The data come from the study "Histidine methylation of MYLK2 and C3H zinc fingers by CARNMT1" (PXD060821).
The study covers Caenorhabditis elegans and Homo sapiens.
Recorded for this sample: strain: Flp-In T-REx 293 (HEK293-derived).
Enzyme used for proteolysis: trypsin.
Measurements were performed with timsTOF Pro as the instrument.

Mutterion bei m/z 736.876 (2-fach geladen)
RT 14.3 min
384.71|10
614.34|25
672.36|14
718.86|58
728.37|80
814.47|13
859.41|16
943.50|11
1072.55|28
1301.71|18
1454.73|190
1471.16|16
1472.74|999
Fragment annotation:
614.34 y5+
814.47 y7+ +VT
943.50 y8+ +E
1072.55 y9+ +E
1301.71 y11+ +TK
859.41 b7+
728.37 parent-NH3++
1472.74 parent+
Candidate sequences:
1. [Acetyl]-ETKEEVTPEQLK [0.30]
Measured neutral mass: 1471.737 Da